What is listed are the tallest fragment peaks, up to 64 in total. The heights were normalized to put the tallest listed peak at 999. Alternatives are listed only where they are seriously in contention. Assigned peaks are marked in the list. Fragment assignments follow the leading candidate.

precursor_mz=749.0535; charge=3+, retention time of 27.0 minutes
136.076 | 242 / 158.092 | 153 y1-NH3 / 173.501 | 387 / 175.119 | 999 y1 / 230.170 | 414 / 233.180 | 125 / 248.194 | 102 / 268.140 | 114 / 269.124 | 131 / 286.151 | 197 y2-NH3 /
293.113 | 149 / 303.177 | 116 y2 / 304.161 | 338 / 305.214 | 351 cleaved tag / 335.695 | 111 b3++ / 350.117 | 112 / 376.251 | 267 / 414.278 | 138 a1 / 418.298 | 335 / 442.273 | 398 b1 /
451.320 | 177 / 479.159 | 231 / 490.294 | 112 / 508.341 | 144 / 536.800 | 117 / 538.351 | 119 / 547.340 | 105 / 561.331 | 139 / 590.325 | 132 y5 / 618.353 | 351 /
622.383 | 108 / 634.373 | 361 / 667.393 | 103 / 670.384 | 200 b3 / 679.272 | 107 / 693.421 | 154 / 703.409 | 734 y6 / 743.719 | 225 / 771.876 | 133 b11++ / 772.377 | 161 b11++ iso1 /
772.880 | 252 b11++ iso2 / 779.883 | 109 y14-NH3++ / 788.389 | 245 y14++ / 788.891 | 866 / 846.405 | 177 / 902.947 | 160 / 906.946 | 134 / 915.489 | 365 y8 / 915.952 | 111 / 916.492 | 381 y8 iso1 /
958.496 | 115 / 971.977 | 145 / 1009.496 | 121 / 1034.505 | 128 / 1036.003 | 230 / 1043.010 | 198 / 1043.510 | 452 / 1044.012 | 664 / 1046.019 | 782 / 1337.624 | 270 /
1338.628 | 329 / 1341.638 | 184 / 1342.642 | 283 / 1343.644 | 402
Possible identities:
1. (tmtpro)-HLDSSSNERPDISSIQR	0.90
Molecular formula: C86[13C]7H154N28[15N]2O34
Monoisotopic mass: 2244.1419 Da
Error: -1.4 ppm
From protein: Cytosolic purine 5'-nucleotidase (Nt5c2, D3ZMY7)
Position in protein: 405-421
Residues the ladder does not order: L2-D3, S4-R9, P10-D11, S13-I15

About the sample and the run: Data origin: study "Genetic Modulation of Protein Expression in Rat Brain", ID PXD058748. Source organism: Rattus norvegicus. Sample details: material: whole brain. Peptides were generated by digestion with trypsin. The instrument was Orbitrap Fusion, and the fragmentation method was HCD.